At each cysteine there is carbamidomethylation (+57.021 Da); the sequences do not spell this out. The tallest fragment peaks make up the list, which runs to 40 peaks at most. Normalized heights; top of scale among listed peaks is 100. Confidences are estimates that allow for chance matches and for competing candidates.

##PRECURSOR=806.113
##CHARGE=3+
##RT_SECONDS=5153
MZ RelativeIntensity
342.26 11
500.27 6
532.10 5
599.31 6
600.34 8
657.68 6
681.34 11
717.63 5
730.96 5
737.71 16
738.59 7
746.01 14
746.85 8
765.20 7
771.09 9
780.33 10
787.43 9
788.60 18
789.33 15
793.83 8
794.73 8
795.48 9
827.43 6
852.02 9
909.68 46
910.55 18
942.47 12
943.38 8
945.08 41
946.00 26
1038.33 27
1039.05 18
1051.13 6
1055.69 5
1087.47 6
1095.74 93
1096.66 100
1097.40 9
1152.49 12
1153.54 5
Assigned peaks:
ion	m/z
y10+	942.47
y11+ +I	1055.69
y15++	746.01
y16++ +V	795.48
y17++ +I	852.02
y18++ +D	909.68
y19++ +A	945.08
y20++ +W	1038.33
y21++ +D	1095.74
y21+++	730.96
y22++ +L	1152.49
b3+ +ILD	342.26
b5+ +WA	599.31
b7+ +DI	827.43
b12++	681.34
y8-H2O+	780.33
a4+	500.27
y10+ 13C	943.38
Peptide matches:
1. ILDWADIVNAHIISGPGIVDGLK	99%
Molecular formula: C111H178N28O32 | Share of listed intensity explained: 51% | Stretches of unproven order: N9-I12, S14-K23

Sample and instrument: The protease used was trypsin. Fragmented using CID. Fragment tolerance: 0.5 m/z.